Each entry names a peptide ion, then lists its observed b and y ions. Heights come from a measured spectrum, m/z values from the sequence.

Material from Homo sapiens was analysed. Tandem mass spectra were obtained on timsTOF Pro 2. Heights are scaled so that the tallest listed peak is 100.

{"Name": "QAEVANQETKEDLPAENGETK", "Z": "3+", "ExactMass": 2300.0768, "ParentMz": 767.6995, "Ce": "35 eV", "MZ": [200.103, 248.160, 329.146, 423.204, 428.214, 434.225, 479.746, 548.267, 614.794, 672.307, 677.310, 716.352, 728.849, 741.353, 748.347, 780.873, 844.902, 845.400, 901.924, 937.442, 958.484, 971.443, 986.977, 1027.469, 1051.498, 1073.511, 1087.016, 1202.554, 1228.580, 1330.649, 1343.607, 1456.691], "relInt": [22, 14, 16, 56, 21, 20, 28, 21, 22, 28, 19, 41, 29, 22, 10, 23, 41, 100, 29, 42, 19, 9, 28, 24, 28, 17, 36, 5, 2, 21, 14, 6], "ion": ["b2", "y2", "b3", "y8^2+", "b4", "y4", "y9^2+", "y5", "b11^2+", "b12^2+", "y6", "y13^2+", "b13^2+", "b7", "y7", "y14^2+", "y15^2+", "y8", "y16^2+", "y17^2+", "y9", "b9", "y18^2+", "b19^2+", "y19^2+", "y10", "y20^2+", "y11", "b11", "y12", "b12", "b13"]}

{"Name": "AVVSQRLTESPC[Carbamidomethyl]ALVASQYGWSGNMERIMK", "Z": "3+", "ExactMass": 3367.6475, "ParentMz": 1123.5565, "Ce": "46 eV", "MZ": [278.153, 641.373, 654.813, 754.457, 756.896, 841.948, 984.547, 1031.025, 1065.518, 1071.579], "relInt": [69, 27, 99, 72, 100, 62, 49, 99, 74, 54], "ion": ["y2", "b6", "y11^2+", "b7", "b14^2+", "b16^2+", "b9", "b19^2+", "y9", "b10"]}

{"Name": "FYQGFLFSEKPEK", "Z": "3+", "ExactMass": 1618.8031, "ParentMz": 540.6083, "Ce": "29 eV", "MZ": [373.208, 439.198, 489.269, 501.303, 591.314, 630.346, 643.287, 655.343, 717.378, 736.875, 864.446, 903.440, 977.530, 1344.662], "relInt": [95, 56, 99, 78, 71, 48, 71, 65, 63, 100, 61, 43, 32, 51], "ion": ["y3", "b3", "y8^2+", "y4", "y10^2+", "y5", "b5", "y11^2+", "y6", "y12^2+", "y7", "b7", "y8", "b11"]}

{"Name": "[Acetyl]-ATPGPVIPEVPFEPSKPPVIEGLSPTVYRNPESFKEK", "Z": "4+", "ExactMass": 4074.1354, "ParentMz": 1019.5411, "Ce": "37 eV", "MZ": [369.177, 466.230, 565.298, 678.382, 991.535, 1047.547, 1134.590], "relInt": [45, 30, 63, 100, 61, 58, 41], "ion": ["b4", "b5", "b6", "b7", "b19^2+", "y18^2+", "y9"]}

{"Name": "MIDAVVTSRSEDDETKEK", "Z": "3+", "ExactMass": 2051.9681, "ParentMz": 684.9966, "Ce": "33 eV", "MZ": [245.132, 360.159, 404.250, 431.196, 505.298, 530.264, 629.333, 634.341, 662.305, 712.829, 749.368, 762.363, 811.897, 847.416, 904.929, 961.471, 1080.469], "relInt": [6, 25, 24, 16, 27, 19, 16, 10, 33, 32, 26, 27, 33, 21, 100, 22, 11], "ion": ["b2", "b3", "y3", "b4", "y4", "b5", "b6", "y5", "y11^2+", "y12^2+", "y6", "y13^2+", "y14^2+", "y15^2+", "y16^2+", "y17^2+", "y9"]}

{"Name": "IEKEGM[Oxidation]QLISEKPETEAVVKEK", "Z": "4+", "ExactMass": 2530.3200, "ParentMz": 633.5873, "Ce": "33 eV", "MZ": [503.319, 602.387, 704.328, 737.393, 793.935, 832.387, 945.471, 1016.535, 1081.057, 1129.610], "relInt": [65, 87, 50, 87, 93, 69, 99, 100, 47, 75], "ion": ["y4", "y5", "b6", "y13^2+", "y14^2+", "b7", "b8", "y18^2+", "y19^2+", "y10"]}

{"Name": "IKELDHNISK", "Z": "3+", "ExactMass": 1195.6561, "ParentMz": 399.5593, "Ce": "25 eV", "MZ": [234.145, 347.229, 357.182, 371.229, 425.725, 461.272, 478.246, 482.267, 542.293, 598.331, 713.358, 826.442, 850.442, 955.484], "relInt": [59, 48, 60, 58, 49, 48, 60, 58, 100, 14, 58, 17, 51, 33], "ion": ["y2", "y3", "y6^2+", "b3", "b7^2+", "y4", "y8^2+", "b8^2+", "y9^2+", "y5", "y6", "y7", "b7", "y8"]}

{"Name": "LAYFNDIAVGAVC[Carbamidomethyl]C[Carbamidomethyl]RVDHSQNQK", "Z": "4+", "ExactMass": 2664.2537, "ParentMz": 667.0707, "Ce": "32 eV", "MZ": [348.192, 389.214, 495.260, 556.284, 604.305, 609.303, 636.299, 716.314, 724.330, 741.364, 765.849, 801.367, 829.878, 837.414, 856.391, 879.412, 908.451, 914.931, 955.459, 971.473, 1028.986, 1031.485, 1064.541, 1086.008, 1159.542, 1271.591], "relInt": [25, 26, 29, 34, 30, 12, 40, 36, 35, 38, 36, 21, 100, 22, 11, 88, 24, 75, 19, 33, 26, 24, 14, 26, 31, 16], "ion": ["b3", "y3", "b4", "y9^2+", "y5", "b5", "y10^2+", "y11^2+", "b6", "y6", "y12^2+", "y13^2+", "y14^2+", "b7", "y7", "y15^2+", "b8", "y16^2+", "y8", "y17^2+", "y18^2+", "b18^2+", "b10", "y19^2+", "y20^2+", "y10"]}